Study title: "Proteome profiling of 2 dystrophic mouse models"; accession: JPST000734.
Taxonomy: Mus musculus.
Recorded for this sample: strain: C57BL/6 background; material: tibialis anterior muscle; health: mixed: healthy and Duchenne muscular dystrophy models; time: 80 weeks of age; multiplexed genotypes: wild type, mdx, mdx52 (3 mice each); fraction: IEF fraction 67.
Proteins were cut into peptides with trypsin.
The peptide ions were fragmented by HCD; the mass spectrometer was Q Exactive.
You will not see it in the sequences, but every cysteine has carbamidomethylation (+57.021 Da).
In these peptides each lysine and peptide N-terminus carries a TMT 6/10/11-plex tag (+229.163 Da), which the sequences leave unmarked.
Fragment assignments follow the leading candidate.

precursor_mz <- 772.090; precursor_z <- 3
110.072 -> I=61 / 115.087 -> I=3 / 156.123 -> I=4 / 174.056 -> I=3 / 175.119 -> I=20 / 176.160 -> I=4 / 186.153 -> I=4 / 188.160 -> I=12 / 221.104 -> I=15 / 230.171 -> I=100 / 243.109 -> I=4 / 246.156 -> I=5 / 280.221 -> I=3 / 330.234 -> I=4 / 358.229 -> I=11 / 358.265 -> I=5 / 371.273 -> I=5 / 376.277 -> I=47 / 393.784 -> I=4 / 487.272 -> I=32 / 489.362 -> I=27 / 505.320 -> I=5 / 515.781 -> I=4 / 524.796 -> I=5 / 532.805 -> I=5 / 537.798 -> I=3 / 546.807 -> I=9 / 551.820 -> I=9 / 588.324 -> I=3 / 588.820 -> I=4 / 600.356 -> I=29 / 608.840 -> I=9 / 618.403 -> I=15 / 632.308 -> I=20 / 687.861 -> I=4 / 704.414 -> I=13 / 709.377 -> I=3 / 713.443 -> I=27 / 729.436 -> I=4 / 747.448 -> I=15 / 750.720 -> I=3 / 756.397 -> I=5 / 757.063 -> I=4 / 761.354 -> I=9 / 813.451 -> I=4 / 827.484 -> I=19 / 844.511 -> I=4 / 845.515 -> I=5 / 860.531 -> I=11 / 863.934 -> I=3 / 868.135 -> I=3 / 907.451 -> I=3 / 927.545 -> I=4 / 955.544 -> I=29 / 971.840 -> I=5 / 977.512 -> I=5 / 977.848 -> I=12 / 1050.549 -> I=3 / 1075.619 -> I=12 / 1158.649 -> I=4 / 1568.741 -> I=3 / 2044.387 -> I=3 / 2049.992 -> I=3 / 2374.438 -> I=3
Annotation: {"y1": 376.28, "y2": 489.36, "y3": 618.40, "y4": 747.45, "y5": 860.53, "y7": 1075.62, "b1": 358.23, "b2": 487.27, "b3": 600.36, "b4": 713.44, "b5": 827.48, "b6": 955.54, "b7++": 546.81, "y1-H2O": 358.27, "y4-H2O": 729.44, "b7-H2O++": 537.80, "a1": 330.23, "a6": 927.55, "NQ internal": 243.11, "immonium H": 110.07, "tag ion": 230.17}
Potential peptides:
  QELINQHM(ox)SQIEELK [very high, 99%]
Modifications: oxidation on M8
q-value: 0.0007
Neutral mass: 2313.248 Da